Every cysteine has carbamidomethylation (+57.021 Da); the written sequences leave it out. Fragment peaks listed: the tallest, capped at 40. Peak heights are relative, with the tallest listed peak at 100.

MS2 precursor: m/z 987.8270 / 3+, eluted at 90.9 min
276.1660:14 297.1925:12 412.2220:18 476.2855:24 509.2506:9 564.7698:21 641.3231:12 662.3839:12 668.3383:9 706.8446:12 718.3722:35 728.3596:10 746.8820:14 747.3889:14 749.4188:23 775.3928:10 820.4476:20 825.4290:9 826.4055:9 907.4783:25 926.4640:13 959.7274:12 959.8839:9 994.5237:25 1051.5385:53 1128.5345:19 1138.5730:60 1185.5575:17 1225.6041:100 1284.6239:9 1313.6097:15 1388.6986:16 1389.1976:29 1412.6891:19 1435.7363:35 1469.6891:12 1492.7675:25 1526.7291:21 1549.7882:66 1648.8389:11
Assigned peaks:
276.17 → y2 +TR
476.29 → y4 +TV
662.38 → y6 +SV
749.42 → y7 +S
820.45 → y8 +A
907.48 → y9 +S
994.52 → y10 +S
1051.54 → y11 +G
1138.57 → y12 +S
1225.60 → y13 +S
1435.74 → y15 +PI
718.37 → y15++
1492.77 → y16 +G
746.88 → y16++
1549.79 → y17 +G
775.39 → y17++
1648.84 → y18 +V
1388.70 → y31++
668.34 → b7
826.41 → b9 +SA
1185.56 → b14
1313.61 → b15 +Q
1412.69 → b16 +V
706.84 → b16++
1469.69 → b17 +G
1526.73 → b18 +G
412.22 → internal-PADK
747.39 → y16++ isotope
1389.20 → y31++ isotope
Rank 1: GQPADKASASGSGAQVGGPISSGSSASSVTVTR
Est. probability: 0.99
Mods: none | Chemical formula: C119H201N39O49 | Theoretical neutral mass: 2960.4435 Da | Precursor error: +5.3 ppm | Intensity explained: 85% | Protein: Prelamin-A/C (LMNA, P02545) | Protein positions: 592-624 | Precursor neutral mass: 2960.459 Da | Residues whose order the peaks leave open: G1-Q2, P3-A7, S8-A9, S10-A14, P19-I20, S28-V29, T30-V31, T32-R33

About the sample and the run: Sample source (organism): Homo sapiens. The sample: material: glioblastoma cell line cells. Fragmentation technique: HCD.